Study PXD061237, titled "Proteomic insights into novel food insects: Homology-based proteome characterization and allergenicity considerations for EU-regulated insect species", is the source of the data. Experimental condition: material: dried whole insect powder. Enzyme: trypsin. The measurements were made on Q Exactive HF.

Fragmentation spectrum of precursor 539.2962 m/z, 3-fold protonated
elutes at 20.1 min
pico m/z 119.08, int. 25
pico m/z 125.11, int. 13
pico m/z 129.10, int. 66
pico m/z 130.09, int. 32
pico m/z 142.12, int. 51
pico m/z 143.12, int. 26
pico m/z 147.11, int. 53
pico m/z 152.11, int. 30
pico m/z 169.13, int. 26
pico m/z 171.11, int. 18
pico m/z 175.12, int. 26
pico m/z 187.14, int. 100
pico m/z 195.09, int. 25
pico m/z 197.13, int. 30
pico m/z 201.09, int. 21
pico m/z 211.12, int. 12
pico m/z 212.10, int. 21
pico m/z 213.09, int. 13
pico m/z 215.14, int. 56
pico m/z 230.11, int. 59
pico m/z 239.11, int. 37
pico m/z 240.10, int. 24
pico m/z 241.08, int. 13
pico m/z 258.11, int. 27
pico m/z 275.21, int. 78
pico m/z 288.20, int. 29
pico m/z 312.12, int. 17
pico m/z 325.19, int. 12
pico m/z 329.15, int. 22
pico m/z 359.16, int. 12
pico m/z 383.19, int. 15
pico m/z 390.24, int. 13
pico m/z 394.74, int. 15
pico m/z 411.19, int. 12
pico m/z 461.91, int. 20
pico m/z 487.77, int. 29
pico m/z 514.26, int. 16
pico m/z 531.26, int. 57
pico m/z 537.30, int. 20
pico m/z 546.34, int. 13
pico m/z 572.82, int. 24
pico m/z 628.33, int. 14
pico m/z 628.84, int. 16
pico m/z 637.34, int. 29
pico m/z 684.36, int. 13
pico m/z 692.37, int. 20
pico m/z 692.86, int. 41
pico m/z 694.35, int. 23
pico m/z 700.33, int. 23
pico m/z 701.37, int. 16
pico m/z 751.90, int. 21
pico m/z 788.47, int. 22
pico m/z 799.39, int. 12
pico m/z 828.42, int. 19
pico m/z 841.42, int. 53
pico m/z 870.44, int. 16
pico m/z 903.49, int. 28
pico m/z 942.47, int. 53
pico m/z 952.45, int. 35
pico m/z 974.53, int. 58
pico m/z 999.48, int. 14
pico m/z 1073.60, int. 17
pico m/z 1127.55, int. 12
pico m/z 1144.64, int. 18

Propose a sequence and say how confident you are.
  LTQEAVADLERN[Deamidated]KK | 99%

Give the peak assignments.
129.10: y1-H2O, 130.09: y1-NH3, 143.12: int(AV-CO), 147.11: y1, 171.11: int(AV), 187.14: a2, 197.13: b2-H2O, 201.09: int(EA), 212.10: int(TQ-H2O), 215.14: b2, 230.11: int(TQ), 240.10: int(QE-H2O), 258.11: int(QE), 275.21: y2, 325.19: b3-H2O, 329.15: int(QEA), 359.16: int(TQE), 390.24: y3, 394.74: y6 2+, 487.77: y8 2+, 514.26: int(DLER), 537.30: y9 2+, 546.34: y4, 572.82: y10 2+, 628.33: y11-H2O 2+, 628.84: y11-H2O 2+ M+1, 637.34: y11 2+, 692.37: y12-H2O 2+, 692.86: y12-NH3 2+, 701.37: y12 2+, 751.90: y13 2+, 788.47: y6, 828.42: b8, 903.49: y7, 974.53: y8, 1073.60: y9, 1144.64: y10

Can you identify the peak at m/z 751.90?
At m/z 751.90: y13 2+, corresponding to the last 13 residues (TQEAVADLERNKK), charge 2+.